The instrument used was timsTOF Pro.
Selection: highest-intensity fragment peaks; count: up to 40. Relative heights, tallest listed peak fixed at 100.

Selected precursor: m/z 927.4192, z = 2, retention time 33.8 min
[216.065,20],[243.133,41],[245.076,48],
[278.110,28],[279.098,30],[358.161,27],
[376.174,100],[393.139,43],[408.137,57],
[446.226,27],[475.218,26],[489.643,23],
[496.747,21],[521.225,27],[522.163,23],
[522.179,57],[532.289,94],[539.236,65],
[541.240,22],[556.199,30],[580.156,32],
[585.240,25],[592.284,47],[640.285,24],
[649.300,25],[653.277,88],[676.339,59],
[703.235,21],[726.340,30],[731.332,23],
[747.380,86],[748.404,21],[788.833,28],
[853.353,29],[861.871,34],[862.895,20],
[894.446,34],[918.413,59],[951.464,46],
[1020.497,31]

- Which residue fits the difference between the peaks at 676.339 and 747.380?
  The gap comes to 71.041. The residue that fits is alanine (A), residue mass 71.037.

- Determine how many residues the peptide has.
  It contains 16 residues.

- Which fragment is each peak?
  376.174 -> y3, 539.236 -> y4, 653.277 -> y5, 862.895 -> y15++, 532.289 -> b4, 676.339 -> b6, 747.380 -> b7, 894.446 -> b8, 951.464 -> b9, 861.871 -> b15++, 243.133 -> y2-H2O, 358.161 -> y3-H2O, 521.225 -> y4-H2O, 1020.497 -> b10-H2O, 592.284 -> b11-H2O++, 649.300 -> b12-H2O++, 731.332 -> b13-NH3++, 788.833 -> b14-NH3++, 853.353 -> b15-NH3++, 918.413 -> prec-H2O++, 245.076 -> internal DE, 279.098 -> internal YD, 393.139 -> internal NYD, 408.137 -> internal YDE, 522.179 -> internal NYDE, 556.199 -> internal YNYD

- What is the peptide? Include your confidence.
  EFVRSGAFGSYNYDEL
ID confidence: 99%
Competing matches: -

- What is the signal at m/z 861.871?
  Ion b15++ is the peak at m/z 861.871: the first 15 residues (EFVRSGAFGSYNYDE), charge 2+.

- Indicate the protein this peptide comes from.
  Alpha-1,4 glucan phosphorylase (LOC101506144, A0A1S2XHJ1, Cicer arietinum), residues 893 to 908.